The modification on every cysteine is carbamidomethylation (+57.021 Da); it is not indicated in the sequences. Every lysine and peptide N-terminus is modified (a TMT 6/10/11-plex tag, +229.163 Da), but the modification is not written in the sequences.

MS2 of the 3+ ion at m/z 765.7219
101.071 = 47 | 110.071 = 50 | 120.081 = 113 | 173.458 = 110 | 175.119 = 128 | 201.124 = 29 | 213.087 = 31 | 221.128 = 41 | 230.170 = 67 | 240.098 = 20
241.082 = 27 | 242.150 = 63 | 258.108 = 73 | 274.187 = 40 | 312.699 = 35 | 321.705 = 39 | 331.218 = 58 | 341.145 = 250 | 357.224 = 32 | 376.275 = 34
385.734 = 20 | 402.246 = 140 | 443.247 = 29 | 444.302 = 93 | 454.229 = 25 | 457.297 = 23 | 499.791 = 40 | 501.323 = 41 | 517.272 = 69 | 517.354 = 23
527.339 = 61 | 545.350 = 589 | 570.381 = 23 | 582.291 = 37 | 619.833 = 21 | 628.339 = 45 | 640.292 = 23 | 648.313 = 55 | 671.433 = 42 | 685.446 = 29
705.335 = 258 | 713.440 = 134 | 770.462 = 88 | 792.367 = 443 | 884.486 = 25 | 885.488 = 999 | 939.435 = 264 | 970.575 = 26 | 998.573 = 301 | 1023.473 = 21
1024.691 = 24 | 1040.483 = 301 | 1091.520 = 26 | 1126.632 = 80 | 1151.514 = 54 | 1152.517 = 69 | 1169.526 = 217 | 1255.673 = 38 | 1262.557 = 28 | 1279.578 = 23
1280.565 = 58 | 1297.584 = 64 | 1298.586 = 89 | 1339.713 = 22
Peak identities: 175.119 is y1 +R, 274.187 is y2 +V, 402.246 is y3 +Q, 517.272 is y4 +D, 648.313 is y5 +M, 705.335 is y6 +G, 792.367 is y7 +S, 939.435 is y8 +F, 1040.483 is y9 +T, 1169.526 is y10 +E, 1297.584 is y11 +Q, 331.218 is b1 +T, 444.302 is b2 +L, 545.350 is b3 +T, 713.440 is b5 +PA, 770.462 is b6 +G, 885.488 is b7 +D, 998.573 is b8 +L, 1126.632 is b9 +Q, 1255.673 is b10 +E, 1151.514 is y10-H2O, 1279.578 is y11-H2O, 1280.565 is y11-NH3, 640.292 is y11-H2O++, 527.339 is b3-H2O, 517.354 is a3, 685.446 is a5, 970.575 is a8, 240.098 is int. QE-H2O, 242.150 is int. LQ, 258.108 is int. QE, 341.145 is int. PAGD, 454.229 is int. PAGDL, 582.291 is int. PAGDLQ, 101.071 is Imm-Q, 120.081 is Imm-F, 230.170 is intact tag, 1152.517 is y10-H2O iso1, 1298.586 is y11 iso1
Possible sequences:
- TLTPAGDLQETFSGMDQVR, very strong, 99%
PTMs: only the fixed ones
Calculated monoisotopic mass: 2294.1416 Da
Mass error: +1.0 ppm
Bonds covered: 17 of 18
From protein: Presequence protease, mitochondrial (PITRM1, Q5JRX3)
Protein positions: 729-747
Residues whose order the peaks leave open: P4-A5

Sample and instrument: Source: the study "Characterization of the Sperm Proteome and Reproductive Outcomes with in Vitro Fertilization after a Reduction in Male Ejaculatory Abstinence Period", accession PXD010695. The sample was sourced from Homo sapiens. Conditions of this sample: material: sperm from semen; clinical group: normal. Proteins were digested with trypsin. The measurements used Orbitrap Fusion as the mass spectrometer and HCD for fragmentation.